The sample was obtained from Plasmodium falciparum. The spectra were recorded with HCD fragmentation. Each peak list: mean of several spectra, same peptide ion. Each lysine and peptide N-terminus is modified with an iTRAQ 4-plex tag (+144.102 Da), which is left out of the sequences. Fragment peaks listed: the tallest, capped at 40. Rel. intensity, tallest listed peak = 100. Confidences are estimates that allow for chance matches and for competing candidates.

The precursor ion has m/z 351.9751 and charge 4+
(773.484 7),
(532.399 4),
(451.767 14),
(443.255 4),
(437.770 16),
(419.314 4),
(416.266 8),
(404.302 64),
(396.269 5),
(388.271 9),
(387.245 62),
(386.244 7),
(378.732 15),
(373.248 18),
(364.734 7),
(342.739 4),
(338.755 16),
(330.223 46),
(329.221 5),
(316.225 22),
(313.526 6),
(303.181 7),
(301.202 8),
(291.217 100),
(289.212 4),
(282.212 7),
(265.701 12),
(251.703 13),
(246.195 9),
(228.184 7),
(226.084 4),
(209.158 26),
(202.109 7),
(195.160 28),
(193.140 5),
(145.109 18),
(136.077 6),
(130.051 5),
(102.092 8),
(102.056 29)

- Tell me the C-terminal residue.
  That is lysine (K).

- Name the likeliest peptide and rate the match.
  KLENEVLK
How sure: 0.99

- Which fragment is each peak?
  291.217 y1; 404.302 y2; 209.158 b1++; 265.701 b2++; 330.223 b3++; 773.484 b4; 387.245 b4++; 451.767 b5++; 378.732 b4-NH3++; 443.255 b5-NH3++; 102.056 Imm-E; 145.109 tag ion

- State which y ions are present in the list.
  y1 and y2.

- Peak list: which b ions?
  b1, b2, b3, b4 and b5.

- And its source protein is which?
  Aminopeptidase N (M1AAP, O96935), residues 981 to 988.